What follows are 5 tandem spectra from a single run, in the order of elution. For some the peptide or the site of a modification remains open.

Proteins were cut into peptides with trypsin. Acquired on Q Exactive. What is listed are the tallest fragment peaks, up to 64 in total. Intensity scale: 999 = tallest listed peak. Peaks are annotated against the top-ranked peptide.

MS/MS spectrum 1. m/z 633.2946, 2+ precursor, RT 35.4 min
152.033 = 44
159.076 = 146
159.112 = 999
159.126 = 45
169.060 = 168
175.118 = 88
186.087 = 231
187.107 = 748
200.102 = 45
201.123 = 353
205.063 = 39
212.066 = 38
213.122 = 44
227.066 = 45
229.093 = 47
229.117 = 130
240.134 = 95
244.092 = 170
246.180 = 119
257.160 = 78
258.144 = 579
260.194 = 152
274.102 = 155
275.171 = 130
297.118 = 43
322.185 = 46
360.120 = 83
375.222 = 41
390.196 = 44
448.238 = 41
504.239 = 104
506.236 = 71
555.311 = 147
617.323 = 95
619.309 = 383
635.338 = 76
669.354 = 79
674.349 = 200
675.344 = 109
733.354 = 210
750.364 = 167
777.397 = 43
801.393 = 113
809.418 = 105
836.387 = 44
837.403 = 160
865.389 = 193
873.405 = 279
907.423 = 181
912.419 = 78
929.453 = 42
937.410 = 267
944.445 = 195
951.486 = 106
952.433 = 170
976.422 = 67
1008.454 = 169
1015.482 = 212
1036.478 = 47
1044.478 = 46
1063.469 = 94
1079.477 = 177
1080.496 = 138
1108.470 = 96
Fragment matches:
mz,ion
260.194,y2+
375.222,y3+
619.309,y5+
733.354,y6+
937.410,y8+
1008.454,y9+
1079.477,y10+
187.107,b2+
258.144,b3+
555.311,y5-CH4SO+
669.354,y6-CH4SO+
873.405,y8-CH4SO+
944.445,y9-CH4SO+
1015.482,y10-CH4SO+
240.134,b3-H2O+
159.112,a2+
200.102,int AAG
201.123,int DL-CO
205.063,int GM(ox)
229.117,int DL
360.120,int PM(ox)D
Best candidate: SVAAGM(ox)NPM(ox)DLK
Posterior probability: 0.65
Lower-ranked matches: SVAAGM(ox)NP(ox)MDLK (confidence 0.10)
The site of the modification is ambiguous.

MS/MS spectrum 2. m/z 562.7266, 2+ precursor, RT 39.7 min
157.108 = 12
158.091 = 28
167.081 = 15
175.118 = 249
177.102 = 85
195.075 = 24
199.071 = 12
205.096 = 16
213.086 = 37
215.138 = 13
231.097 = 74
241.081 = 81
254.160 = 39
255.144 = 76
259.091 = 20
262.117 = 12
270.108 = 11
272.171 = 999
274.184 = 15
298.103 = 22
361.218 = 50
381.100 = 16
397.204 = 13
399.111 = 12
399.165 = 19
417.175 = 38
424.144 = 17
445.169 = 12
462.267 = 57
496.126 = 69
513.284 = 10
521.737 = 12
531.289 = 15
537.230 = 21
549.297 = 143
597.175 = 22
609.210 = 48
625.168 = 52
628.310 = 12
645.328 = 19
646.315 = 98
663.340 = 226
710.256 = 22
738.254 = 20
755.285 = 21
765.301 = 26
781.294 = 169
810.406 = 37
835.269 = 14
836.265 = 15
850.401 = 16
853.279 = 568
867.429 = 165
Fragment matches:
mz,ion
175.118,y1+
272.171,y2+
381.100,b3+
625.168,b5+
853.279,b7+
157.108,y1-H2O+
158.091,y1-NH3+
254.160,y2-H2O+
255.144,y2-NH3+
835.269,b7-H2O+
597.175,a5+
836.265,b7-H2O+ iso1
Best candidate: QDDEDVEPR with a sodium ion in place of a proton (+21.982 Da) (unlocalised)
Posterior probability: 0.90

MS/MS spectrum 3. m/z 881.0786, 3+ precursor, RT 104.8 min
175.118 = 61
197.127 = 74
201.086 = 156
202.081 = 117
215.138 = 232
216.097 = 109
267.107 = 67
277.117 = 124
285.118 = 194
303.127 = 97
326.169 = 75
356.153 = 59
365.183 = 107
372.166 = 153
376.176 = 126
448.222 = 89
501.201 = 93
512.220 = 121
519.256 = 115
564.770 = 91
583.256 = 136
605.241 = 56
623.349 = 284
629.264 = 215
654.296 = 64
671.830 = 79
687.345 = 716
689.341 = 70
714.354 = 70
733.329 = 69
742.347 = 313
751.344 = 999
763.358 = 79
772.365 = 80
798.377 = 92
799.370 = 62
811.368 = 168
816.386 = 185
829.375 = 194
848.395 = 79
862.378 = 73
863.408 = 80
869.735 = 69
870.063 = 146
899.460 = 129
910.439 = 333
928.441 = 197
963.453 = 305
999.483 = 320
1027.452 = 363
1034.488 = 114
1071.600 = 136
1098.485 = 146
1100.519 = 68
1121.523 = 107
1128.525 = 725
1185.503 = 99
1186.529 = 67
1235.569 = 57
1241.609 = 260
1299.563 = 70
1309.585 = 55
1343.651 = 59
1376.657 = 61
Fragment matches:
mz,ion
365.183,y3+
583.256,y5+
654.296,y6+
751.344,y7+
376.176,y7++
1027.452,y9+
1098.485,y10+
1299.563,y12+
372.166,b3+
501.201,b4+
629.264,b5+
742.347,b6+
829.375,b7+
928.441,b8+
999.483,b9+
1128.525,b10+
564.770,b10++
1241.609,b11+
671.830,b12++
772.365,b14++
519.256,y5-CH4SO+
687.345,y7-CH4SO+
733.329,y7-H2O+
816.386,y8-CH4SO+
862.378,y8-H2O+
963.453,y9-CH4SO+
1034.488,y10-CH4SO+
1121.523,y11-CH4SO+
1235.569,y12-CH4SO+
811.368,b7-H2O+
910.439,b8-H2O+
763.358,b14-H2O++
799.370,b15-NH3++
714.354,a6+
197.127,int IT-H2O
201.086,int AE
202.081,int NS
215.138,int IT
216.097,int TN
277.117,int FE
285.118,int TNS-H2O
303.127,int TNS
605.241,int PASMM(ox)A
Best candidate: AFH(ox)EQLSVAEITNSAFEPASMM(ox)AK
Posterior probability: 0.70

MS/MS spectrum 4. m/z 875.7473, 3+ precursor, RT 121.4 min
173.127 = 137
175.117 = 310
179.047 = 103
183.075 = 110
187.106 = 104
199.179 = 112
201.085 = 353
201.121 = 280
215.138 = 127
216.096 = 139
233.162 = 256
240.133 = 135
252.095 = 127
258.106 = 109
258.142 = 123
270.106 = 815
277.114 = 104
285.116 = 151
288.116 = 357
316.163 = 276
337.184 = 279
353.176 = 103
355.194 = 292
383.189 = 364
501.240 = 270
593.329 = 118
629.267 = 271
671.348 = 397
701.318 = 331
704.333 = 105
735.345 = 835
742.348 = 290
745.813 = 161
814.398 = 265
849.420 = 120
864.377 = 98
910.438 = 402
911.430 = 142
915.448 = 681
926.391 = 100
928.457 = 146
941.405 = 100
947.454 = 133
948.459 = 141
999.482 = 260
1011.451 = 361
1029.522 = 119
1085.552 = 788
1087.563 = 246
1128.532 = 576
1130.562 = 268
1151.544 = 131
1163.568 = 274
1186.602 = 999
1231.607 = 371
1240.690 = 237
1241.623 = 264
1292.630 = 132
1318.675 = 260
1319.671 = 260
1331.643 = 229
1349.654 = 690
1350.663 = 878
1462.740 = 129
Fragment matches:
mz,ion
735.345,y7+
1011.451,y9+
629.267,b5+
742.348,b6+
928.457,b8+
999.482,b9+
1128.532,b10+
1241.623,b11+
201.121,y2-NH3+
1151.544,y11-H2O+
910.438,b8-H2O+
911.430,b8-NH3+
240.133,int SVA-H2O
258.142,int SVA
Best candidate: AFH(ox)EQLSVAEITNSAFEPASMMAK
Posterior probability: 0.35

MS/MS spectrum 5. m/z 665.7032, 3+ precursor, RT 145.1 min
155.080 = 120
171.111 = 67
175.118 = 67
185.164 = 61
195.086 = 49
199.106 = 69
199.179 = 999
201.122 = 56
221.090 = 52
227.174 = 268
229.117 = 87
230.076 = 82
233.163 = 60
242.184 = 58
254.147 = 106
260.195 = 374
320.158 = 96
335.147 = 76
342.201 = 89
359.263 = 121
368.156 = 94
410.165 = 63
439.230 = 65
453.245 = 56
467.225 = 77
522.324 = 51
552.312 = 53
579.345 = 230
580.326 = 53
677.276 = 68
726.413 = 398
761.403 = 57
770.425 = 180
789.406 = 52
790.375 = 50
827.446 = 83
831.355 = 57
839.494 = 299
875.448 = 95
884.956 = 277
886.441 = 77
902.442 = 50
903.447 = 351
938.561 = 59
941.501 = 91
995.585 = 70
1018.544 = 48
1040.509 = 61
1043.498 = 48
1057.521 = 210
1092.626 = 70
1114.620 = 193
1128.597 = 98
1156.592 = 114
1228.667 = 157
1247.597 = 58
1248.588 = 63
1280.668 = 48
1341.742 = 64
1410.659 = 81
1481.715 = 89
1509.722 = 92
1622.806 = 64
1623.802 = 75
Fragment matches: none made
Best candidate: unknown